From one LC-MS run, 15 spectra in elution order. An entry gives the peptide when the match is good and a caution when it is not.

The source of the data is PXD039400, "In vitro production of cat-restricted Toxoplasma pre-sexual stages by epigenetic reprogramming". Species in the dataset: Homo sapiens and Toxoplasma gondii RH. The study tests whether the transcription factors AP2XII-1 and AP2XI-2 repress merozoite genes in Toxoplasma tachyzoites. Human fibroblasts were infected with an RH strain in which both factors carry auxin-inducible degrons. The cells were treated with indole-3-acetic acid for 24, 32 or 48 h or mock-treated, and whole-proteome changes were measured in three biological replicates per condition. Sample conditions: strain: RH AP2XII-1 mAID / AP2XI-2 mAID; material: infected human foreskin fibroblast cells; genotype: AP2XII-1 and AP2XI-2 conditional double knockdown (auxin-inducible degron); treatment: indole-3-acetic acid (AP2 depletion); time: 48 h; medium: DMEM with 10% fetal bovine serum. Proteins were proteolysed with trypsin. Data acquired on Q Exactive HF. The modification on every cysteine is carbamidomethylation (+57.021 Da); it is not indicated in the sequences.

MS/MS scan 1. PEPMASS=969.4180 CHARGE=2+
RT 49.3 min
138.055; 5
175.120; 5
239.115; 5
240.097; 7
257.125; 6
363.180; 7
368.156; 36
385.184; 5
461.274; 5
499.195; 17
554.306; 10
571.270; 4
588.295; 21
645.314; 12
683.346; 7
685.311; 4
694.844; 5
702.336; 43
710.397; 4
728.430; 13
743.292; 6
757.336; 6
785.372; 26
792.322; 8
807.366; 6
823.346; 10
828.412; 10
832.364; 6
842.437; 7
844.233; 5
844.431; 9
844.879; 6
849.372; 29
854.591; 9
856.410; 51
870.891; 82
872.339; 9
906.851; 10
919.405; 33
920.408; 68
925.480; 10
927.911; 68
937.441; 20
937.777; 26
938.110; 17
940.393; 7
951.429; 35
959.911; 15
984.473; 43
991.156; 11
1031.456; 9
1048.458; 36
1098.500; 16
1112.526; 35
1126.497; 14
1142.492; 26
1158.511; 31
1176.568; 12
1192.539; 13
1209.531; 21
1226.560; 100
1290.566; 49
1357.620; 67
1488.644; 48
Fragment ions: 175.120 -> y1; 239.115 -> b2-H2O; 240.097 -> b2-NH3; 257.125 -> b2; 363.180 -> y3; 368.156 -> b3-NH3; 385.184 -> b3; 499.195 -> b4-NH3; 571.270 -> y5-NH3; 588.295 -> y5; 645.314 -> y6; 685.311 -> y7-NH3; 702.336 -> y7; 743.292 -> b6-H2O; 785.372 -> y8-CH4SO; 849.372 -> y8; 856.410 -> y9-CH4SO; 872.339 -> b7-NH3; 920.408 -> y9; 959.911 -> prec-H2O^2+; 984.473 -> y10-CH4SO; 1048.458 -> y10; 1112.526 -> y11-CH4SO; 1290.566 -> y12; 1357.620 -> y13-CH4SO; 1488.644 -> y14-CH4SO
Leading candidate: QQQMMNQQAM(+15.99)GGPQGMR as its M+1 isotope (0.99)
Calculated mass: 1935.8172 Da | Protein match: CELF family protein, putative (BN1205_059020, A0A0F7UNU4) | Neutral mass: 1936.821 Da (M+1 peak)

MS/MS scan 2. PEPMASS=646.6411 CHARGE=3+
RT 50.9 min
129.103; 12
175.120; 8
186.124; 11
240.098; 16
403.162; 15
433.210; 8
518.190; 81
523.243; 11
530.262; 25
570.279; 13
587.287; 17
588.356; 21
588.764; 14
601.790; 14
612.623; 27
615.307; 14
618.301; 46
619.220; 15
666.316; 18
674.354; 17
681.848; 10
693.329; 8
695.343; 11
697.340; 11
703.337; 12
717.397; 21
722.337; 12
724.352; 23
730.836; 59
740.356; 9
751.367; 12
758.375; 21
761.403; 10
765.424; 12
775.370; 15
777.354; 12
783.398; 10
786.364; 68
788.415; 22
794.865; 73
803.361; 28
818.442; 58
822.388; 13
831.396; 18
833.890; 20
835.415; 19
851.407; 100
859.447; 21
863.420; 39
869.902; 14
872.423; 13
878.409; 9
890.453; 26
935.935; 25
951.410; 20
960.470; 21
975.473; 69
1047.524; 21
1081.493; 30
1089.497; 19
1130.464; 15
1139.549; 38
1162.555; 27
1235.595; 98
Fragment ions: 129.103 -> y1-H2O; 612.623 -> y15^3+; 618.301 -> y10^2+; 783.398 -> y6; 822.388 -> b14-H2O^2+; 869.902 -> y14^2+; 878.409 -> b8-H2O; 1235.595 -> y10
Leading candidate: TPDEMKPPEEHLQEEK as its M+1 isotope (0.40); or something unlisted (0.60)
Neutral mass: 1936.901 Da (M+1 peak)

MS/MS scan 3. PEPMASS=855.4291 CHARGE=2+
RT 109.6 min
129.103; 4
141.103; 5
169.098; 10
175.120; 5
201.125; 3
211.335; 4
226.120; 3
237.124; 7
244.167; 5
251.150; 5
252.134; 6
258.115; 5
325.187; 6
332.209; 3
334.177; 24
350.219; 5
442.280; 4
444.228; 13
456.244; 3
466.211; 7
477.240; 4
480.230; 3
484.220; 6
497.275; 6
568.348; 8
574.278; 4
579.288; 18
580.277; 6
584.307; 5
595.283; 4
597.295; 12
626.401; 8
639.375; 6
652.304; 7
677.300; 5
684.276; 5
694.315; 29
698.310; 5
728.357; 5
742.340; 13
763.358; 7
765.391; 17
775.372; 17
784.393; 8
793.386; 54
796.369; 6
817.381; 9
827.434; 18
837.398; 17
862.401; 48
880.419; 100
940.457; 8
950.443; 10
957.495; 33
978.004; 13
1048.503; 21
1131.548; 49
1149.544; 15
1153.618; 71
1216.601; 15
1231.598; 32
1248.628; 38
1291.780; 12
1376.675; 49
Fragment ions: 141.103 -> int. PA-CO; 169.098 -> int. PA; 201.125 -> int. TV; 226.120 -> int. QP; 237.124 -> y2; 251.150 -> b2; 325.187 -> int. VQP; 332.209 -> b3-H2O; 334.177 -> y3; 350.219 -> b3; 444.228 -> y4-H2O; 480.230 -> b9-H2O^2+; 497.275 -> int. PATVQ; 580.277 -> b5; 694.315 -> b6; 728.357 -> b14-H2O^2+; 765.391 -> a7; 775.372 -> b7-H2O; 793.386 -> b7; 862.401 -> b8-H2O; 880.419 -> b8; 1048.503 -> b10; 1131.548 -> b11-H2O; 1149.544 -> b11; 1231.598 -> b12-NH3; 1248.628 -> b12; 1376.675 -> b13
Leading candidate: HLVDN(+0.98)NVSPATVQPAF (0.65); or HLVDNN(+0.98)VSPATVQPAF (0.35)
Protein match: Myosin-A (O00934) | Neutral mass: 1708.844 Da

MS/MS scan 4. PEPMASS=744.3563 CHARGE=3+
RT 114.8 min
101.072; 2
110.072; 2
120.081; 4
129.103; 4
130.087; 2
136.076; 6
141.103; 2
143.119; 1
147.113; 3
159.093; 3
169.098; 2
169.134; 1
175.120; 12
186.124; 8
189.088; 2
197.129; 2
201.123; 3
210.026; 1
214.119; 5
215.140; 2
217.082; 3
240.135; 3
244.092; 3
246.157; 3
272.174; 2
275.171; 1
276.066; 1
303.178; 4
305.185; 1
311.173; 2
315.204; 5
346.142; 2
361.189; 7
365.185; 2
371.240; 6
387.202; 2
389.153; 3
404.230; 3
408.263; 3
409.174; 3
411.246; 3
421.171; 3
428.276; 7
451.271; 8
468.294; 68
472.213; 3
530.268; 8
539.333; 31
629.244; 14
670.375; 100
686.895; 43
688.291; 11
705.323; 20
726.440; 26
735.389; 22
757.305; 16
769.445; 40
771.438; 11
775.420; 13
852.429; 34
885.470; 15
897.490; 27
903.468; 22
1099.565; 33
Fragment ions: 101.072 -> immonium Q; 120.081 -> immonium F; 141.103 -> int. AP-CO; 169.098 -> int. AP; 169.134 -> int. PV-CO; 175.120 -> y1; 186.124 -> y3^2+; 189.088 -> int. SE-CO; 197.129 -> int. PV; 214.119 -> b2; 217.082 -> int. SE; 244.092 -> int. DQ; 361.189 -> b3; 371.240 -> y3; 421.171 -> int. FSEG; 451.271 -> y4-NH3; 468.294 -> y4; 539.333 -> y5; 629.244 -> int. PEEASD; 670.375 -> y6; 688.291 -> b7-NH3; 705.323 -> b7; 769.445 -> y7; 897.490 -> y8; 1099.565 -> y10
Leading candidate: NVFSEGAPEEASDQVMAPPVR as its M+1 isotope (0.99)
Calculated mass: 2229.0372 Da | Protein match: Immune mapped protein 2 N-terminal domain-containing protein (BN1205_057070, B9PWR9) | Neutral mass: 2230.047 Da (M+1 peak)

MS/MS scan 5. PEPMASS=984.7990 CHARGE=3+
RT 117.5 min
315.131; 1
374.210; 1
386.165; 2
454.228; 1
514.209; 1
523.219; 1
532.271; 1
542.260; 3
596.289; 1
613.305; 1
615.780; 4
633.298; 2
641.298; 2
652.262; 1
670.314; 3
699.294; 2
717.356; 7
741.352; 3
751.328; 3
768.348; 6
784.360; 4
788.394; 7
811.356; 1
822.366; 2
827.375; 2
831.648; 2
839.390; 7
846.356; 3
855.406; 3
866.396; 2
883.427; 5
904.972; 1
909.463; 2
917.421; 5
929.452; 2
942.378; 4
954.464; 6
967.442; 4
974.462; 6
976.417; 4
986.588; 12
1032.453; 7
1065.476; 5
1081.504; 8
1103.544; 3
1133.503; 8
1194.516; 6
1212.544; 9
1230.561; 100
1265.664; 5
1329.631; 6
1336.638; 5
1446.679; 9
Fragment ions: 315.131 -> b3; 386.165 -> b4; 454.228 -> int. PDAVA; 514.209 -> int. PTDEA; 532.271 -> y5; 542.260 -> int. PEMLA; 615.780 -> y12^2+; 652.262 -> b7-NH3; 717.356 -> y7; 751.328 -> b8-NH3; 768.348 -> b8; 788.394 -> y8; 822.366 -> b9-NH3; 839.390 -> b9; 917.421 -> y9; 1032.453 -> y10; 1065.476 -> b11; 1133.503 -> y11; 1212.544 -> y12-H2O; 1230.561 -> y12; 1329.631 -> y13
Leading candidate: AENAPDAVAPEMLAQNVPTDEAGQQDAAK as its M+1 isotope (0.90)
Calculated mass: 2950.3614 Da | Protein match: Rhoptry neck protein 10 (RON10, A0A140CWX0) | Neutral mass: 2951.375 Da (M+1 peak)

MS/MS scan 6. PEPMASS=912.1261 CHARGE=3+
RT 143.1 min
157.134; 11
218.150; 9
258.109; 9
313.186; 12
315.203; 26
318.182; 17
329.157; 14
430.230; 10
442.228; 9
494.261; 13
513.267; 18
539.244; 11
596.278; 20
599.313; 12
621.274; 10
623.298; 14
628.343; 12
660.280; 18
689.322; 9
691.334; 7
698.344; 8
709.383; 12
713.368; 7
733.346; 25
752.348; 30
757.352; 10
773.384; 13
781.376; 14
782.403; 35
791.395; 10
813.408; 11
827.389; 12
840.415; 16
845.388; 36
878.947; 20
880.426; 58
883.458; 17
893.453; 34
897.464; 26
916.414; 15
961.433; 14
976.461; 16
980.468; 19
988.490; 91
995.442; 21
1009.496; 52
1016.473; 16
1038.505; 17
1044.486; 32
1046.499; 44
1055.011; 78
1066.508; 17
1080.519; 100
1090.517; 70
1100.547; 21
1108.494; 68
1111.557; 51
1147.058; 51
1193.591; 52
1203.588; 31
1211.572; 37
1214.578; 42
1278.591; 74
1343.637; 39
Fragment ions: 157.134 -> a2; 218.150 -> y2; 258.109 -> int. QE; 313.186 -> b3; 442.228 -> b4; 494.261 -> y4; 513.267 -> b5; 623.298 -> y5; 698.344 -> b12-H2O^2+; 752.348 -> y6; 773.384 -> y13-H2O^2+; 782.403 -> y13^2+; 880.426 -> y7; 988.490 -> y16-H2O^2+; 1009.496 -> y8; 1046.499 -> y17-NH3^2+; 1055.011 -> y17^2+; 1080.519 -> y9; 1111.557 -> y18^2+; 1147.058 -> y19^2+; 1193.591 -> y10; 1211.572 -> y20^2+
Leading candidate: AIQEALDW(+15.99)LDKNQLAEKEEFEAK (0.70); or something unlisted (0.30)
Neutral mass: 2733.356 Da

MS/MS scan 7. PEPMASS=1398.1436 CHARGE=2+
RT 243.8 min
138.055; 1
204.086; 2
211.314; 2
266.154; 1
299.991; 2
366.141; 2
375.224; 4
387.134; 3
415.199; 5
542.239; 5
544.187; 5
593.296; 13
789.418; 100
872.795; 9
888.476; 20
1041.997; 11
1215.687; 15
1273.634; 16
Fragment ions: 375.224 -> y3; 415.199 -> int. PVSM; 544.187 -> b5; 593.296 -> y5; 789.418 -> y7; 888.476 -> y8
Leading candidate: SPEDDSGCCTAEVLGVEVVPVSMLDK as its M+2 isotope (0.60); or something unlisted (0.40)
Neutral mass: 2794.273 Da (M+2 peak)

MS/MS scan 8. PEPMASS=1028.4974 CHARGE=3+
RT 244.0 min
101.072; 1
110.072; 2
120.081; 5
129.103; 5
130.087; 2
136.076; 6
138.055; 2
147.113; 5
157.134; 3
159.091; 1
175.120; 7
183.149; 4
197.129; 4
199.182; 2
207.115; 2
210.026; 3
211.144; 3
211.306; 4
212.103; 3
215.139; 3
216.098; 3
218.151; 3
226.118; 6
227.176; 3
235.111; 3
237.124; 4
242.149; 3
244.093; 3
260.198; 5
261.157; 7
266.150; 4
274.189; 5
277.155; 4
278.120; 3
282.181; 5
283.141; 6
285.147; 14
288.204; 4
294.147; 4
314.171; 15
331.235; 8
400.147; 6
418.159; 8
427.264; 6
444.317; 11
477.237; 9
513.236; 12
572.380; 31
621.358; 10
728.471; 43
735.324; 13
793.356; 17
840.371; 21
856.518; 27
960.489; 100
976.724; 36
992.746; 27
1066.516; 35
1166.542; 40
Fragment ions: 101.072 -> immonium Q; 120.081 -> immonium F; 129.103 -> y1-H2O; 130.087 -> y1-NH3; 136.076 -> immonium Y; 147.113 -> y1; 157.134 -> a2; 218.151 -> y2; 242.149 -> int. GAI; 314.171 -> b3; 331.235 -> y3; 444.317 -> y4; 477.237 -> int. AELY; 572.380 -> y6; 728.471 -> y8; 856.518 -> y9; 1166.542 -> b10
Leading candidate: LAELYTEQSMM(+15.99)TYENEQFQGVGAILAK as its M+3 isotope (0.50); or LAELYTEQSM(+15.99)MTYENEQFQGVGAILAK as its M+3 isotope (0.35); or something unlisted (0.15)
Protein match: Nuclear transport factor 2 (BN1205_022200, B9PGA4) | Neutral mass: 3082.470 Da (M+3 peak)

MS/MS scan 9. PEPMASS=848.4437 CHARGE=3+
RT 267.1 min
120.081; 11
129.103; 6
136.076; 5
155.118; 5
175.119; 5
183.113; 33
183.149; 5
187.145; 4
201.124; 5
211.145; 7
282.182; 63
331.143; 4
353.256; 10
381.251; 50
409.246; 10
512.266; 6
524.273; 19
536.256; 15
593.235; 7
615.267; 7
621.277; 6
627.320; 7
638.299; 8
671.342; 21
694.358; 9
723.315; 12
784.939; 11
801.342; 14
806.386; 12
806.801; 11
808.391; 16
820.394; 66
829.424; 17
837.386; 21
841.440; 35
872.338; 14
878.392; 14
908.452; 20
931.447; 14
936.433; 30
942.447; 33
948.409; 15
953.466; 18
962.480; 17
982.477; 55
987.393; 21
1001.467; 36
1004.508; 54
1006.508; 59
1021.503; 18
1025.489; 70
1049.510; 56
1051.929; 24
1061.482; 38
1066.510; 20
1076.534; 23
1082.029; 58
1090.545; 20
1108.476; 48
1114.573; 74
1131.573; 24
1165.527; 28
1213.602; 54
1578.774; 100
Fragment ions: 120.081 -> immonium F; 129.103 -> y1-H2O; 136.076 -> immonium Y; 155.118 -> a2; 183.113 -> b2; 282.182 -> b3; 331.143 -> int. ICG; 353.256 -> a4; 381.251 -> b4; 409.246 -> y3; 524.273 -> y4; 671.342 -> y5; 841.440 -> y7; 953.466 -> y18^2+; 1001.467 -> y8; 1025.489 -> y20^2+; 1082.029 -> y21^2+; 1114.573 -> y9; 1131.573 -> y22^2+; 1578.774 -> y14
Leading candidate: (+26.02)-VGVVLSGGQAAGGHNVICGIFDYVK (0.85); or something unlisted (0.15)
Calculated mass: 2542.3002 Da | Mass error: +3.6 ppm | Protein match: Pyrophosphate--fructose 6-phosphate 1-phosphotransferase (BN1205_067980, B9Q857) | Neutral mass: 2542.309 Da

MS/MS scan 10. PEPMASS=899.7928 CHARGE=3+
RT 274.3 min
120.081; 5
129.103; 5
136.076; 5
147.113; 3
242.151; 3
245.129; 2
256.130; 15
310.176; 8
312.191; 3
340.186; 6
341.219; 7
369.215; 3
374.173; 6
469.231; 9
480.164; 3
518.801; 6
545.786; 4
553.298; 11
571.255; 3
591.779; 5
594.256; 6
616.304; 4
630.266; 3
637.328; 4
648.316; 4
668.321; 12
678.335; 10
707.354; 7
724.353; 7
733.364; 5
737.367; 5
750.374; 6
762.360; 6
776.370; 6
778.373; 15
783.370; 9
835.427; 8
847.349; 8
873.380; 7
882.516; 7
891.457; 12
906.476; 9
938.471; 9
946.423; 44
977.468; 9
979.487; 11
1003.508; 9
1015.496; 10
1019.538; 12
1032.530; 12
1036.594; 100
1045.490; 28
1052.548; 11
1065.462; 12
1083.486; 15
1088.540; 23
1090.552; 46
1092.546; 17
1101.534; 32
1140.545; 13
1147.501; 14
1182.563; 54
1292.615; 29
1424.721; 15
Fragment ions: -
Leading candidate: no confident match
Neutral mass: 2696.357 Da

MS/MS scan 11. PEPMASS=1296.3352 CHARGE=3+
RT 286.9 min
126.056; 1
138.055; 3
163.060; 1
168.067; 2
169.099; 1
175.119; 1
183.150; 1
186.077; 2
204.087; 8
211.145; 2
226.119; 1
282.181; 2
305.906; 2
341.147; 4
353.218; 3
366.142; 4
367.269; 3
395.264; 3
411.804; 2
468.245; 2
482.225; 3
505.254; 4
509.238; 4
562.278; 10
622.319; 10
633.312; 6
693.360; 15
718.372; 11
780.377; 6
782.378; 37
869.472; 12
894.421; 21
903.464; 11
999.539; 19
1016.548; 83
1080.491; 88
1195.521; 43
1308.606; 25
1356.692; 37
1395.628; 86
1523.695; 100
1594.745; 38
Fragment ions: 169.099 -> int. PA; 175.119 -> y1; 183.150 -> int. LP-CO; 211.145 -> int. LP; 226.119 -> int. PQ; 282.181 -> int. PAL; 341.147 -> int. PQD; 353.218 -> int. PALA; 395.264 -> int. LAPL; 505.254 -> y4; 509.238 -> int. PQDPA; 562.278 -> y5; 622.319 -> int. PQDPAL; 633.312 -> y6; 718.372 -> b12-H2O^2+; 780.377 -> y7; 894.421 -> y9; 903.464 -> b7; 1016.548 -> b8; 1080.491 -> y11; 1195.521 -> y12; 1308.606 -> y13; 1356.692 -> b11; 1395.628 -> y14; 1523.695 -> y16; 1594.745 -> y17
Leading candidate: FKEELQQLPQDPALAPLLASTAGASLDGEGGFAGGCLR as its M+2 isotope (0.90)
Calculated mass: 3883.9415 Da | Protein match: Actin-like protein 3b, putative (BN1205_002890, A0A0F7VFA1) | Neutral mass: 3885.984 Da (M+2 peak)

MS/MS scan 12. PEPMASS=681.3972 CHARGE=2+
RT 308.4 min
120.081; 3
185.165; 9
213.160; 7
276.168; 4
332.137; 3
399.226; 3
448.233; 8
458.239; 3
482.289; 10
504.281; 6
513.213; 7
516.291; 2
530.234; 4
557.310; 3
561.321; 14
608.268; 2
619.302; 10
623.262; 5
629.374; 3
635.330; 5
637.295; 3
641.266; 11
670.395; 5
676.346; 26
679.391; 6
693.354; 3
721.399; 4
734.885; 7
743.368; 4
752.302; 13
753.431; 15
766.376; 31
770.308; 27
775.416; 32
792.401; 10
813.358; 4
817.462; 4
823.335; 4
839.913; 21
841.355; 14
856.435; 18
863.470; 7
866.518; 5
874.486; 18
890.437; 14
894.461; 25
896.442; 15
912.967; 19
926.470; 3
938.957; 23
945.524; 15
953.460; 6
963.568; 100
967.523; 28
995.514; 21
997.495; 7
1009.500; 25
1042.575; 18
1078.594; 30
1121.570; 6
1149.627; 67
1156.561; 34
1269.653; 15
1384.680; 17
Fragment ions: 120.081 -> immonium F; 185.165 -> a2; 213.160 -> b2; 399.226 -> b4; 458.239 -> int. PLGW(+3.99); 482.289 -> y8^2+; 557.310 -> int. PLGW(+3.99)V; 670.395 -> int. PLGW(+3.99)VL; 679.391 -> y5-NH3; 753.431 -> y6; 866.518 -> y7; 963.568 -> y8; 1078.594 -> y9; 1149.627 -> y10
Leading candidate: VLADPLGW(+3.99)VLFK (0.35); or something unlisted (0.65)
Neutral mass: 1360.780 Da

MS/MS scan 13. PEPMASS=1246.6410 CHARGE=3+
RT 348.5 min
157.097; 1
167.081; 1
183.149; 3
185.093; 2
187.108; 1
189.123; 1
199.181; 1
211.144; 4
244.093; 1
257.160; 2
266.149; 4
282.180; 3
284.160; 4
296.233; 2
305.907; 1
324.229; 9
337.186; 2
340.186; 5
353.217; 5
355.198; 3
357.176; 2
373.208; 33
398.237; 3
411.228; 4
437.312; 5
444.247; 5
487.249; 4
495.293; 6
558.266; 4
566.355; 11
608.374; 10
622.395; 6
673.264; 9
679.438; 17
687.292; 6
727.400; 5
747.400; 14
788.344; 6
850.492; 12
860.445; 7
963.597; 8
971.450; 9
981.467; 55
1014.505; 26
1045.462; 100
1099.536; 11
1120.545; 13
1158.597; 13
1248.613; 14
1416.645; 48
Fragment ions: 189.123 -> y2; 199.181 -> a2; 296.233 -> a3; 324.229 -> b3; 355.198 -> y4-H2O; 373.208 -> y4; 437.312 -> b4; 444.247 -> y5; 566.355 -> b5
Leading candidate: LLPLEAM(+15.99)ETPEFLQLQNEISSHLSTGQPTAAPSVA as its M+2 isotope (0.55); or something unlisted (0.45)
Neutral mass: 3736.901 Da (M+2 peak)

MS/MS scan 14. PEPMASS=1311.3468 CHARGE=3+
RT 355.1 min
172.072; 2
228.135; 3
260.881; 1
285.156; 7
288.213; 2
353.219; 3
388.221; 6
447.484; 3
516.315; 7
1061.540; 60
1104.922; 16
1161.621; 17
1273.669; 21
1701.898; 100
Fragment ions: 172.072 -> b2; 228.135 -> int. NL; 285.156 -> b3; 388.221 -> y4; 516.315 -> y5; 1061.540 -> y10; 1701.898 -> y16
Leading candidate: GNLINIVDGGLLFQATDQATGEPMTVLVGSTWNKPSGK as its M+3 isotope (0.45); or GNLIN(+0.98)IVDGGLLFQATDQATGEPMTVLVGSTWNKPSGK as its M+2 isotope (0.10); or something unlisted (0.45)
Neutral mass: 3931.019 Da (M+3 peak)

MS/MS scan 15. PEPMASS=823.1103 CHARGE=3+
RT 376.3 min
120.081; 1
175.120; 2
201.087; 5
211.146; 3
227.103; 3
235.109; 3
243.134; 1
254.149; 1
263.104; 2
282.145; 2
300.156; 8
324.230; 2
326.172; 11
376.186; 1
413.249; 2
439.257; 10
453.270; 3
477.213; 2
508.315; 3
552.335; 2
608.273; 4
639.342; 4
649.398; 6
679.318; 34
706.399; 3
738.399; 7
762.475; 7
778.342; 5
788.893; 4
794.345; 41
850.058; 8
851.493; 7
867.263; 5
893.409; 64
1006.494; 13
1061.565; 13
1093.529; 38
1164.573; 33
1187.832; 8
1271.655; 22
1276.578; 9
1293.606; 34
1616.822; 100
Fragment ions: 175.120 -> y1; 201.087 -> b2; 211.146 -> int. LP; 227.103 -> int. PE; 243.134 -> int. IE; 282.145 -> b3-H2O; 300.156 -> b3; 324.230 -> int. LPL; 326.172 -> int. PEV; 439.257 -> int. VLPE; 453.270 -> int. PLIE; 477.213 -> y3-NH3; 608.273 -> y4; 639.342 -> b6; 649.398 -> int. PEVLPL; 679.318 -> y5; 738.399 -> b7; 794.345 -> y6; 851.493 -> b8; 893.409 -> y7; 1006.494 -> y8; 1093.529 -> y9; 1164.573 -> y10; 1276.578 -> y11-NH3; 1293.606 -> y11; 1616.822 -> y14
Leading candidate: EAVLPEVLPLIEASLVDANW(+3.99)ER (0.85); or something unlisted (0.15)
Calculated mass: 2466.3006 Da | Mass error: +3.4 ppm | Protein match: HEAT repeat-containing protein (BN1205_037700, A0A0F7V611) | Neutral mass: 2466.309 Da